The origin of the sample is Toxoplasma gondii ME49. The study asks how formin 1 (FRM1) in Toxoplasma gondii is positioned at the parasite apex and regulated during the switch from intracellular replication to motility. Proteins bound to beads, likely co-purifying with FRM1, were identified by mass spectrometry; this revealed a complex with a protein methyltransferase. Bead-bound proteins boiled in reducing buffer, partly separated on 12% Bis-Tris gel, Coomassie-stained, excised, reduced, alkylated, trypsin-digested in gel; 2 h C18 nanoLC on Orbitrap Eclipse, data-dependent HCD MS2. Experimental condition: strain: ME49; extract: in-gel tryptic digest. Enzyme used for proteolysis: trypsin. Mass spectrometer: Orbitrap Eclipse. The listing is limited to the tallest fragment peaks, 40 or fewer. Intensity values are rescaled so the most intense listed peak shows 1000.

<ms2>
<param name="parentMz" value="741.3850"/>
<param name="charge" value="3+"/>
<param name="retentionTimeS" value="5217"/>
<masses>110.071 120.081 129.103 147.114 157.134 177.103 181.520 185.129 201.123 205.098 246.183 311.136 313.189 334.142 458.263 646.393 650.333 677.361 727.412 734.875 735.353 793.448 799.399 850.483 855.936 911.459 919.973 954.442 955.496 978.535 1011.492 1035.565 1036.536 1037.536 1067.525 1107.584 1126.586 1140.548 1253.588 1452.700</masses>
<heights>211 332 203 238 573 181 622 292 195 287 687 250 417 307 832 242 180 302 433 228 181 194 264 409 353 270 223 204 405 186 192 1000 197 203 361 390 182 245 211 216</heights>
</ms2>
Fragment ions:
147.114 y1 +K
246.183 y2 +V
458.263 y4 +PD
1036.536 y9
1107.584 y10 +A
677.361 y12 2+ +FV
734.875 y13 2+ +D
799.399 y14 2+ +E
855.936 y15 2+ +L
919.973 y16 2+ +Q
955.496 y17 2+ +A
185.129 b2 +AL
313.189 b3 +Q
1452.700 b13
129.103 y1-H2O
911.459 y16-NH3 2+
157.134 a2
110.071 imm H
120.081 imm F
1037.536 y9 M+1
ID: ALQAQLEDFVAHEQALPDVK 0.99
Molecular formula: C99H156N26O32 | Share of listed intensity explained: 53% | Source protein: Uncharacterized protein (TGME49_202040, S8GNY1) | Residues: 597-616 | Neutral mass: 2221.133 Da
Likely interfering peptide: GFEIGQGFASVTLR (2+, m/z 741.39): b2 205.098, b3 334.142, y6 646.393, y8 850.483, y9 978.535, y10 1035.565